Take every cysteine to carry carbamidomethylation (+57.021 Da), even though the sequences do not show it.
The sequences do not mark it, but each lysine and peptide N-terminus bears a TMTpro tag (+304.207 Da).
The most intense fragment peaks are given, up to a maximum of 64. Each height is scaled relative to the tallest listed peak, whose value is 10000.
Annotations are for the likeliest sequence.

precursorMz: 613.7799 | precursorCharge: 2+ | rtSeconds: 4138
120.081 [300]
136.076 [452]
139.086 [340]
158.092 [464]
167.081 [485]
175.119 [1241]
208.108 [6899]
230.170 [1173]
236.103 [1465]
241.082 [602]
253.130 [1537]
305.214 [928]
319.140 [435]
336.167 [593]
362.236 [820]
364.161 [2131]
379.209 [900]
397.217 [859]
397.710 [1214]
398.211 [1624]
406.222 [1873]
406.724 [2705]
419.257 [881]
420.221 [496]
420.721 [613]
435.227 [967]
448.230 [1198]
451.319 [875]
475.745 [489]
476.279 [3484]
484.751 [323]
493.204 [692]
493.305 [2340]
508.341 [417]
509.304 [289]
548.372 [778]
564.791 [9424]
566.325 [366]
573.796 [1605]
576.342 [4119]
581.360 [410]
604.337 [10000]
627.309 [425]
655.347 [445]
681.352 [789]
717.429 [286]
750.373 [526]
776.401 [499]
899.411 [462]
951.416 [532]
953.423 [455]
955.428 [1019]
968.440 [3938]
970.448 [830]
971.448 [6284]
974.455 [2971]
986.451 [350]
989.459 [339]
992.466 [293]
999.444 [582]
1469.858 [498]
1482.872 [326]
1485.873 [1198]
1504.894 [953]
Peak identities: 175.119 = y1, 379.209 = y3, 362.236 = b1, 509.304 = b2, 566.325 = b3, 681.352 = b4, 158.092 = y1-17, 448.230 = y4-98, 750.373 = b5-98, 564.791 = precursor-98(2+), 120.081 = F immonium, 305.214 = tag ion
Possible peptides:
- GFGDS[+79.9663]FGR: 99%
Elemental formula: C45[13C]7H77N12[15N]2O18P
Mass error: -0.1 ppm
Matched intensity: 19%
Cleavages seen: 6 of 7
From protein: Myelin expression factor 2 (Myef2, Q8C854)
Position in protein: 418-425
Organism: Mus musculus
Neutral mass: 1225.545 Da

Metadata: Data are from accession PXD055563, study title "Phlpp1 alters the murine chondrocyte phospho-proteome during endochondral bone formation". Sample from Mus musculus. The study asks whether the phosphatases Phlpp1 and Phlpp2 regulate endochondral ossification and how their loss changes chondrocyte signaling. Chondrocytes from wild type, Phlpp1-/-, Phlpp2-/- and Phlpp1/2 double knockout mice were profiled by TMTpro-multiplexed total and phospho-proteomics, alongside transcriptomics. The peptides come from proteins digested with trypsin. The spectra were recorded on Orbitrap Fusion Lumos.